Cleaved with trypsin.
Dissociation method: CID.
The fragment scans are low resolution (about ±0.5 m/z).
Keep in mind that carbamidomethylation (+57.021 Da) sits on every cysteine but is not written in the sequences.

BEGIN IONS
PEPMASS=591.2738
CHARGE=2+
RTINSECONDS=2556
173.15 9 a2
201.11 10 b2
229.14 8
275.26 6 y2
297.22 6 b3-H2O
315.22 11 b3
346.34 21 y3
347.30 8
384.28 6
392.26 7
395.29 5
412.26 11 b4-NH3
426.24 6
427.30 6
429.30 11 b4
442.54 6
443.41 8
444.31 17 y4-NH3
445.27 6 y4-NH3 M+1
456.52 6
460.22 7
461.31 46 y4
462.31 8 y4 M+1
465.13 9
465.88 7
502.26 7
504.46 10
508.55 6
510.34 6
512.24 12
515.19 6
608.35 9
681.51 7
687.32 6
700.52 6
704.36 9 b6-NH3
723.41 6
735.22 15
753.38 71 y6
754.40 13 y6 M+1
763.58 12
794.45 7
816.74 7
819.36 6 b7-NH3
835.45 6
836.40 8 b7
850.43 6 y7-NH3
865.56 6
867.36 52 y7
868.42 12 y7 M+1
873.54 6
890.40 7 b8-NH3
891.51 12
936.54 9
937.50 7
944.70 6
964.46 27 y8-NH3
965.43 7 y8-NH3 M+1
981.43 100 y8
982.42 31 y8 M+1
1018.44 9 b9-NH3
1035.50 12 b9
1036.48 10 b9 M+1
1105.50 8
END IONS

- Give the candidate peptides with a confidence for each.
  SLNNYEDAQK - confident, 99%

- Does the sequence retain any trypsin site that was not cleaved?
  The peptide contains none.